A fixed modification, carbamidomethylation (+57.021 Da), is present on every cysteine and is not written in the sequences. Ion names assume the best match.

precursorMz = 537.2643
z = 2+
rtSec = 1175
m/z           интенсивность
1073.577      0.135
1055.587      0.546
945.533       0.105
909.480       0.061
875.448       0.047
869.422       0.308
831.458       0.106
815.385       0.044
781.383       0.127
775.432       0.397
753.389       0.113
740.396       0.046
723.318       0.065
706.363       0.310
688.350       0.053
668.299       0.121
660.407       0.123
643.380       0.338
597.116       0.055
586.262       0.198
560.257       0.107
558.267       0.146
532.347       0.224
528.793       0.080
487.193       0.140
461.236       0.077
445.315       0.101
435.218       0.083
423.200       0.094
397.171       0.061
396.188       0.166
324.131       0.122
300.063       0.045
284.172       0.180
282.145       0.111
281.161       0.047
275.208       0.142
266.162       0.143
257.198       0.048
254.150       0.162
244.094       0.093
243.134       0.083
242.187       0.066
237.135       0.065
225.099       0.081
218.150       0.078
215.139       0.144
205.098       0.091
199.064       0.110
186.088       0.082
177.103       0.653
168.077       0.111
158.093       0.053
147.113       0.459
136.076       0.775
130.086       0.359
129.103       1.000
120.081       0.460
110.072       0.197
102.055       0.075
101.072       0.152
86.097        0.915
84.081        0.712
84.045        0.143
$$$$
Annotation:
84.045	immonium E-H2O
84.081	immonium K-NH3
102.055	immonium E
110.072	immonium H
120.081	immonium F
129.103	y1-H2O
130.086	y1-NH3
136.076	immonium Y
147.113	y1
177.103	a2
205.098	b2
266.162	y2-H2O
284.172	y2
324.131	internal-GEH
423.200	internal-GEHV
435.218	y7^2
487.193	internal-YGEH
688.350	y6-H2O
706.363	y6
869.422	y7
Match: GFYGEHVHK
Certainty: near certain, 99%
PTMs: none
Molecular formula: C50H68N14O13
Theoretical neutral mass: 1072.5090 Da
Precursor mass error: +4.7 ppm
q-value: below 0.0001
Neutral mass: 1072.514 Da
Order taken from the database: G1-F2, G4-V7
Probably mixed in: QGIDQSGLKK (2+, m/z 537.30): b2 186.088, y2 275.208, y4 445.315, y5 532.347, y6 660.407, y7 775.432, y9 945.533

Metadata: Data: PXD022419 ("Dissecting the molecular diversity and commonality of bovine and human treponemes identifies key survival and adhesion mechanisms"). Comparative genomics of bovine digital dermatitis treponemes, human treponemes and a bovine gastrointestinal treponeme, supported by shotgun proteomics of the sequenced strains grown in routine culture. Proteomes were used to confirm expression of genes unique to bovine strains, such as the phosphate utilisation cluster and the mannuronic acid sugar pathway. Experimental condition: organism: Treponema phagedenis; material: cell pellet. Proteins were digested with trypsin. Instrument = Q Exactive.